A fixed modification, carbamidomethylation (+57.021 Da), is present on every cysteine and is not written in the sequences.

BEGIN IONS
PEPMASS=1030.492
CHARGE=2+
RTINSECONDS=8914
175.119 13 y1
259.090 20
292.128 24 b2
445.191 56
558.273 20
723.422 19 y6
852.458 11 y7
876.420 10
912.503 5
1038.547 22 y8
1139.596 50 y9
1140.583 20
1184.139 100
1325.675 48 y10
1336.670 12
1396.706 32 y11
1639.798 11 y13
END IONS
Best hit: YQQNEAWTWEHQALVR selected as M+1 (0.75); or YQENEAWTWEHQALVR (0.15)
The fragments do not clearly separate these candidates.
Precursor neutral mass: 2058.969 Da (M+1 peak)

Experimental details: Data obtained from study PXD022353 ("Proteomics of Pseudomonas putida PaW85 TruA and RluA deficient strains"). The biological source of the sample is Pseudomonas putida KT2440. Recorded for this sample: strain: PaW85 (KT2440 isogenic); material: whole cells; genotype: truA deletion; medium: M9 glucose + casamino acids; time: mid-log phase. Digest: trypsin. The measurements were made on LTQ Orbitrap XL.